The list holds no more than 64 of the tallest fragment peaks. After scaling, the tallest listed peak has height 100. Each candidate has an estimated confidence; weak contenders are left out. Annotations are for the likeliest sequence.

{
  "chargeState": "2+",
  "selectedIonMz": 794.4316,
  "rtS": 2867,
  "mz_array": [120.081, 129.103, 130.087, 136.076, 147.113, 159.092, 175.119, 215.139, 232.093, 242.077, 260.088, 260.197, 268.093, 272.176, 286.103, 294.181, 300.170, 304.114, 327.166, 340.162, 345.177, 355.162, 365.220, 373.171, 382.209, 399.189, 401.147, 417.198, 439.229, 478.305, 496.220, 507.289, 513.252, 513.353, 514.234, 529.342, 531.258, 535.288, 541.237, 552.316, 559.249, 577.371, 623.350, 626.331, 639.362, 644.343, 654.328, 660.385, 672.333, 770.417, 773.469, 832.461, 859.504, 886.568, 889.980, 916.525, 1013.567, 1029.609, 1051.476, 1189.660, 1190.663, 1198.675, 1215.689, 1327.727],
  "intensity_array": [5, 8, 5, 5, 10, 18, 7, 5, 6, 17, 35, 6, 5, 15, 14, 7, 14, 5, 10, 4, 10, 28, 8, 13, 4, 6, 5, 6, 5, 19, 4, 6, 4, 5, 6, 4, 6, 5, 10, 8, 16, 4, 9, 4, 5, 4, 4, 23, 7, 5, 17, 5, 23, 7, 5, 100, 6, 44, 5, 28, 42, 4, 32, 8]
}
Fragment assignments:
147.113 → y1 +K
294.181 → y2 +F
365.220 → y3 +A
478.305 → y4 +L
577.371 → y5 +V
859.504 → y8 +PNA
916.525 → y9 +G
1029.609 → y10 +L
1215.689 → y11 +W
260.088 → b3 +DGS
373.171 → b4 +I
559.249 → b5 +W
672.333 → b6 +L
129.103 → y1-H2O
130.087 → y1-NH3
242.077 → b3-H2O
355.162 → b4-H2O
541.237 → b5-H2O
654.328 → b6-H2O
232.093 → a3
345.177 → a4
531.258 → a5
644.343 → a6
272.176 → internal-IW-CO
300.170 → internal-IW
340.162 → internal-GPNA
382.209 → internal-LGPN
120.081 → immonium F
159.092 → immonium W
First choice: DGSIWLGPNAVLAFK
Estimated probability: 99%
Monoisotopic mass: 1586.8457 Da; Matched intensity: 62%; Source protein: L-2-hydroxyglutarate dehydrogenase, mitochondrial (L2HGDH, Q9H9P8); Measured neutral mass: 1586.849 Da; Order not shown by the fragments: D1-S3, P8-A10

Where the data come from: The sample was sourced from Homo sapiens. Sample conditions: run type: fraction series; strain: Hep3B; material: cells; health: hepatocellular carcinoma; method: Q Exactive, data-dependent LC-MS/MS; fraction: fraction 16. Which fragmentation method? HCD.